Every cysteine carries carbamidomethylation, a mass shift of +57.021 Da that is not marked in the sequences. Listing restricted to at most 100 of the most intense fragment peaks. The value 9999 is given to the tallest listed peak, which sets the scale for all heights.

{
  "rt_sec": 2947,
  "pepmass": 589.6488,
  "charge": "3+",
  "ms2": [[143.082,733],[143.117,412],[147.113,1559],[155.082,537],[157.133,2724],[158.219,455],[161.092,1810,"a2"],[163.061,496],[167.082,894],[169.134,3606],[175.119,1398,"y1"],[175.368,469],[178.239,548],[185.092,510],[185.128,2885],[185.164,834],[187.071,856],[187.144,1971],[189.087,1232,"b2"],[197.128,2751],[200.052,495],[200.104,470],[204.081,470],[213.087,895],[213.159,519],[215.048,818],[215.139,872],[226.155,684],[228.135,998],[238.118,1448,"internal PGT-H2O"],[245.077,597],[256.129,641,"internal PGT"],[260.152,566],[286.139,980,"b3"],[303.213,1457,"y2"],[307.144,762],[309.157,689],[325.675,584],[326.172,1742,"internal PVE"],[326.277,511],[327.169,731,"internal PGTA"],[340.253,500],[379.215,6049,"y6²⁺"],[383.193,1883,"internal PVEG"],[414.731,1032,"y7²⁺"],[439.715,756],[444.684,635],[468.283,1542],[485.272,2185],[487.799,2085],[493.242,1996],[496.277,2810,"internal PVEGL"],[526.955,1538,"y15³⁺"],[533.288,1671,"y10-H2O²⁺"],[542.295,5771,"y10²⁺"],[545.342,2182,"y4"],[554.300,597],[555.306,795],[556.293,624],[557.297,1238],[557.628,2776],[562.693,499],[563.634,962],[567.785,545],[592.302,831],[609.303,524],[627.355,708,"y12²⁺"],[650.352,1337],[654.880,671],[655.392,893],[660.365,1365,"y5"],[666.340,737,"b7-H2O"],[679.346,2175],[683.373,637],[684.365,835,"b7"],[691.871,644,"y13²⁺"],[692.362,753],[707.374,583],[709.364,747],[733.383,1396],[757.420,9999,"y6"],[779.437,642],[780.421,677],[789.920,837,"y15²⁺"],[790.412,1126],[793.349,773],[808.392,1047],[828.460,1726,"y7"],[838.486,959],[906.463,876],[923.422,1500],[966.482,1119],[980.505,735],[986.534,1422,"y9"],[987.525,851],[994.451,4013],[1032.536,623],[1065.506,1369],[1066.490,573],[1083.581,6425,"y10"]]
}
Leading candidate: TSPVEGLPGTAPDLEKR, probability 99%
PTMs: none | Precursor mass error: +2.0 ppm | Matched intensity: 43% | Bond coverage: 12 of 16 | Protein: Plasma membrane calcium-transporting ATPase 2 (Atp2b2, Q9R0K7) | Location: 62-78 | Taxon: Mus musculus

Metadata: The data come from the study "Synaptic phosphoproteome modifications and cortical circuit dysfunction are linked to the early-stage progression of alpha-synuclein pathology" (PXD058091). Origin (species): Mus musculus. Experimental condition: strain: C57; material: sensorimotor cortex homogenate; treatment: monomeric alpha-synuclein (control); time: 3 months post-injection; extract: phosphopeptide enrichment (PolyMAC). The proteins had been digested by trypsin. Run on Orbitrap Fusion Lumos, fragmented with HCD.